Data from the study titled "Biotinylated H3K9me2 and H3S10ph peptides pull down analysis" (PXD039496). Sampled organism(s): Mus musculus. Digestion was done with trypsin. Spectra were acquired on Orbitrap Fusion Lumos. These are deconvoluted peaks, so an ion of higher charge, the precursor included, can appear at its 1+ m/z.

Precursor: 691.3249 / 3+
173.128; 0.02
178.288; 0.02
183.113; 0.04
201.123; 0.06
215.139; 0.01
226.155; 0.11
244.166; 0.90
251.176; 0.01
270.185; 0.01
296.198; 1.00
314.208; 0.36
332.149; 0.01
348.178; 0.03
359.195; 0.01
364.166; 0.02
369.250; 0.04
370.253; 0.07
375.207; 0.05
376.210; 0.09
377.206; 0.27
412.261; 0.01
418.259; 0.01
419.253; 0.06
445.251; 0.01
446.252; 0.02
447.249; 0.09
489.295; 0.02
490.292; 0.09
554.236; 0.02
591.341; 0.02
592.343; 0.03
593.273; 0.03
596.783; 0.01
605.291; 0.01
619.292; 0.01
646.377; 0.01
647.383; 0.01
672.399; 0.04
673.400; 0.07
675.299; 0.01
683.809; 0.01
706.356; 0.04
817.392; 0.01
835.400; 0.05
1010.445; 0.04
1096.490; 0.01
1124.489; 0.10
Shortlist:
#1 TGVH[+57.0215]HYSGNNIELGTAC[+57.0215]GK: unlikely, 10%
#2 TGVHH[+57.0215]YSGNNIELGTAC[+57.0215]GK: unlikely, 10%
#3 [+57.0215]-TGVHHYSGNNIELGTAC[+57.0215]GK: unlikely, 10%
Measured neutral mass: 2070.953 Da
Peak annotations (top candidate): {"y3": 364.166, "b10-NH3^2": 554.236, "y6": 593.273, "b11^2": 619.292, "b12-NH3^2": 675.299, "b12^2": 683.809, "y7": 706.356, "y8-H2O": 817.392, "y8": 835.400, "b9": 1010.445, "a10": 1096.490, "b10": 1124.489}